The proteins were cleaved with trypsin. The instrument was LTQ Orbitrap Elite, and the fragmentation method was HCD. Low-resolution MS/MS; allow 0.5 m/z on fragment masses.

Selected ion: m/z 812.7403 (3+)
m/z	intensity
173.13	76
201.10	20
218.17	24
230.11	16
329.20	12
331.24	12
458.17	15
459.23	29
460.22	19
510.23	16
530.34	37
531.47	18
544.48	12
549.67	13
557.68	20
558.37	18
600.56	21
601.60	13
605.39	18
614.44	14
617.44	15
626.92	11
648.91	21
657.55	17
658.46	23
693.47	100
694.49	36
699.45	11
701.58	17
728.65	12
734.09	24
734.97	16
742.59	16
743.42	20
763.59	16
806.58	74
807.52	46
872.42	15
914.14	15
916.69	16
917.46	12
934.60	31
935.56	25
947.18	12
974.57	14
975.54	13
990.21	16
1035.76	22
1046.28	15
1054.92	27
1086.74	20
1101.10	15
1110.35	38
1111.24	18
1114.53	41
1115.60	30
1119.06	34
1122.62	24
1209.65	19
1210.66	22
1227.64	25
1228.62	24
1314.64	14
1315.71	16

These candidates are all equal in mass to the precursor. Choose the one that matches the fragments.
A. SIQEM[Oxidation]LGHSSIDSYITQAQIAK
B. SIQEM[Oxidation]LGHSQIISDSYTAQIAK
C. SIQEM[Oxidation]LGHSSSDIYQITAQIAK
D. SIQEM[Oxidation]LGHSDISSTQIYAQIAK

D: SIQEM[Oxidation]LGHSDISSTQIYAQIAK. Number of matched b and y ions: 22 for A, 13 for B, 17 for C and 27 for D.

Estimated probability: 0.99
Fragment assignments: [(693.47, "y6"), (173.13, "a2"), (806.58, "y7"), (807.52, "y7+i"), (1114.53, "b10"), (1110.35, "b20(2+)"), (530.34, "y5"), (694.49, "y6+i"), (934.60, "y8"), (1115.60, "b10+i"), (459.23, "y4"), (1227.64, "b11"), (218.17, "y2"), (1122.62, "y10"), (1228.62, "b11+i"), (1035.76, "y9"), (648.91, "b12-18(2+)"), (201.10, "b2"), (1209.65, "y11"), (531.47, "y5+i"), (701.58, "b13(2+)"), (990.21, "y18(2+)"), (916.69, "y17(2+)"), (458.17, "b4"), (1101.10, "b20-18(2+)"), (872.42, "b16(2+)"), (614.44, "b11(2+)"), (1314.64, "b12"), (331.24, "y3"), (329.20, "b3")]